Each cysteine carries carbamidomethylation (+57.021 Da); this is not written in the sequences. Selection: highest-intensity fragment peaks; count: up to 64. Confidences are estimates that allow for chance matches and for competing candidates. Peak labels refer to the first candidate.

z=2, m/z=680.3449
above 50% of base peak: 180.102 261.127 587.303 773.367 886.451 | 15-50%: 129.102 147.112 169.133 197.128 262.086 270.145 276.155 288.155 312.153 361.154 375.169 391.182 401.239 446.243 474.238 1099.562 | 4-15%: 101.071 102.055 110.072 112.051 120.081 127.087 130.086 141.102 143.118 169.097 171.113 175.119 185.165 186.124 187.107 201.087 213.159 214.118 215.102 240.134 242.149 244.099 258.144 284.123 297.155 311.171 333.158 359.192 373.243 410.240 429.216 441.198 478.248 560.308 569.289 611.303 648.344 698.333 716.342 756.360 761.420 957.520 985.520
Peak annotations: 147.112 = y1 | 276.155 = y2 | 391.182 = y3 | 587.303 = y5 | 716.342 = y6 | 773.367 = y7 | 886.451 = y8 | 985.520 = y9 | 1099.562 = y10 | 261.127 = b2 | 375.169 = b3 | 474.238 = b4 | 129.102 = y1-H2O | 130.086 = y1-NH3 | 258.144 = y2-H2O | 569.289 = y5-H2O | 698.333 = y6-H2O | 197.128 = b2-CH4SO | 311.171 = b3-CH4SO | 410.240 = b4-CH4SO | 756.360 = b7-NH3 | 446.243 = a4 | 648.344 = precursor-CH4SO++ | 143.118 = internal IG-CO | 171.113 = internal IG | 185.165 = internal VI-CO | 186.124 = internal NV-CO | 187.107 = internal VD-CO | 213.159 = internal VI | 214.118 = internal NV | 215.102 = internal VD | 262.086 = internal M[Oxidation]N | 284.123 = internal GEP | 312.153 = internal PVD | 361.154 = internal M[Oxidation]NV | 441.198 = internal EPVD | 102.055 = imm E
Putative peptide: IM[Oxidation]NVIGEPVDEK
Confidence: 99%
Calculated monoisotopic mass: 1358.6752 Da
Error: +0.1 ppm
Explained intensity: 68%
Backbone bonds with an ion: 9 of 11
Protein's organism: Chlorella vulgaris
Observed mass: 1358.675 Da
Order not shown by the fragments: I1-M2, P8-V9

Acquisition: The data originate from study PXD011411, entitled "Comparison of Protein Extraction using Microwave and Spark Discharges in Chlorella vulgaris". This sample is of Chlorella vulgaris origin. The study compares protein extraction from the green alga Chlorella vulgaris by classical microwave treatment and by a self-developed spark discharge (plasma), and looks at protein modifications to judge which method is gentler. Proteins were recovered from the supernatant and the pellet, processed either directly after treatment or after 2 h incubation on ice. Experimental condition: material: whole cells; treatment: spark discharge; extract: pellet; time: directly processed. The enzyme used for digestion was trypsin. Instrument used: Q Exactive. Fragmentation used: HCD.